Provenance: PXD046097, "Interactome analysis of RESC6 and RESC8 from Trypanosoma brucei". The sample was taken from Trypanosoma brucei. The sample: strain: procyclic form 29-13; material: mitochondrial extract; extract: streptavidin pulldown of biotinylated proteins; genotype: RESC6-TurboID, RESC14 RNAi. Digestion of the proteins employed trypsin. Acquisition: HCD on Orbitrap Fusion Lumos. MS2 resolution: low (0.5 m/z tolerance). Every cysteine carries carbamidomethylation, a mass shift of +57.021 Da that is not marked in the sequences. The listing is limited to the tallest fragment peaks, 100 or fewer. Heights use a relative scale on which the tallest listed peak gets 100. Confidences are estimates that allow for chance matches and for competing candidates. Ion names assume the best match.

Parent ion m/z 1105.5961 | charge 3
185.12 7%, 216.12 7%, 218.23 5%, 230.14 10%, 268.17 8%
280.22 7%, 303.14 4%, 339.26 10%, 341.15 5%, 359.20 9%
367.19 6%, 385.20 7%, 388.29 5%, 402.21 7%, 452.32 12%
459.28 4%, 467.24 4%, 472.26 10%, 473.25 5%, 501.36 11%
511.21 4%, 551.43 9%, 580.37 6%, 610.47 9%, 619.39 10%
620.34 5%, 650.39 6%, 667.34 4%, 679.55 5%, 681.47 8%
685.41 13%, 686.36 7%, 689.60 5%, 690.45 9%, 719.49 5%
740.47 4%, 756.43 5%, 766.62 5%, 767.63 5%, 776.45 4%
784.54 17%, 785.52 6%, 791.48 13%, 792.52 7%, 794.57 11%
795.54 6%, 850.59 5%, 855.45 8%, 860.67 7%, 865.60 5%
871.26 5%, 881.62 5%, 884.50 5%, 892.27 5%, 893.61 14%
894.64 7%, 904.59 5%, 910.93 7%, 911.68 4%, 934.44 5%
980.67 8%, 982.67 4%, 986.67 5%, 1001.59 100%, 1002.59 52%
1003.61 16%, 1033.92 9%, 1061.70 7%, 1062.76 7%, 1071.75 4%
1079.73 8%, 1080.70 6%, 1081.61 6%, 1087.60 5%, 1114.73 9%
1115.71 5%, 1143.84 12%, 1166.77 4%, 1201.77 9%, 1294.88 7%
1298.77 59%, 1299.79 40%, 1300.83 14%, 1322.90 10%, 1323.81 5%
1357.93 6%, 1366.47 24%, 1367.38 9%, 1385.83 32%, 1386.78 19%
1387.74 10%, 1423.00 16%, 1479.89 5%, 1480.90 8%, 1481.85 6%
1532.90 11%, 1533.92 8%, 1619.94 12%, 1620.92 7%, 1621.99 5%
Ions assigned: 218.23 is y2, 230.14 is y5(2+), 388.29 is y4, 459.28 is y5, 501.36 is y10(2+), 610.47 is b6, 619.39 is y6, 620.34 is y6 iso1, 681.47 is b7, 690.45 is y7, 766.62 is a8, 784.54 is b16(2+), 791.48 is y8, 792.52 is y8 iso1, 794.57 is b8, 795.54 is b8 iso1, 892.27 is b18(2+), 893.61 is b9, 894.64 is b9 iso1, 904.59 is y9, 980.67 is b10, 982.67 is y19(2+), 1001.59 is y10, 1002.59 is y10 iso1, 1061.70 is b11-H2O, 1079.73 is b11, 1080.70 is b11 iso1, 1114.73 is y11, 1115.71 is y11 iso1, 1166.77 is b12, 1201.77 is y12, 1294.88 is b13, 1298.77 is y13, 1299.79 is y13 iso1, 1385.83 is y14, 1386.78 is y14 iso1, 1480.90 is b15, 1481.85 is b15 iso1, 1532.90 is y15, 1533.92 is y15 iso1, 1619.94 is y16, 1620.92 is y16 iso1
Match: LTKPAVAIVSVSQGESQSFSPSIPLTACAAVAK
Confidence: confident, 99%
Mods: only the fixed ones | Molecular formula: C146H244N38O47S | Calculated mass: 3313.7592 Da | Precursor error: +2.2 ppm | Cleavages seen: 25 of 32 | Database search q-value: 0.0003